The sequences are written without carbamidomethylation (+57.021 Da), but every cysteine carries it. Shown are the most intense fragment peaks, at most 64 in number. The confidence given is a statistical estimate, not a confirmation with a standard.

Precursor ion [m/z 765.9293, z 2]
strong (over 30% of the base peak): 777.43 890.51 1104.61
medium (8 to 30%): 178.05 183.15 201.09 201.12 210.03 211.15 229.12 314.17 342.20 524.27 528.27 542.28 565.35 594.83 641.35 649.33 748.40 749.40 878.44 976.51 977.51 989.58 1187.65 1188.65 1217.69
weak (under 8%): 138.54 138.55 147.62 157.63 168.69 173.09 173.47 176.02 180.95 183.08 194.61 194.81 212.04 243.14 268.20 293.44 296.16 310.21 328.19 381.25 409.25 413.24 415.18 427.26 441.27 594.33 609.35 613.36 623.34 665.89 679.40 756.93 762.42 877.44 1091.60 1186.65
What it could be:
1. EALLDVIPDVYRK (confidence 99%)
Explained intensity: 59%
Protein: ATP synthase subunit delta (atpH, A0A2C9CA50)
Residues: 87-99
Assignments: 173.09: a2, 183.08: b2-H2O, 183.15: IP-CO internal, 201.09: b2, 211.15: IP internal, 296.16: b3-H2O, 310.21: VIP internal, 314.17: b3, 328.19: LDV internal, 409.25: b4-H2O, 413.24: ALLD internal, 427.26: b4, 441.27: LLDV internal, 524.27: b5-H2O, 542.28: b5, 565.35: y4, 609.35: y10(2+), 613.36: a6, 623.34: b6-H2O, 641.35: b6, 665.89: y11(2+), 756.93: parent-H2O(2+), 777.43: y6, 890.51: y7, 989.58: y8, 1104.61: y9, 1217.69: y10
Probably mixed in: DLLPIVEGTTVNTR [z=2] - 229.12: b2, 342.20: b3, 748.40: y7, 877.44: y8, 976.51: y9, 1186.65: y11

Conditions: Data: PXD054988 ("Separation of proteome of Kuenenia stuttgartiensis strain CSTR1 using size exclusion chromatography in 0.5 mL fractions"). The biological material was derived from Candidatus Kuenenia stuttgartensis. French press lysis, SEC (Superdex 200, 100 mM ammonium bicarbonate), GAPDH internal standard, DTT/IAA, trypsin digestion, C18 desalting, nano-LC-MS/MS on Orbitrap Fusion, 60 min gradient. Digestion: trypsin. The instrument in this experiment was Orbitrap Fusion; ions were fragmented by HCD.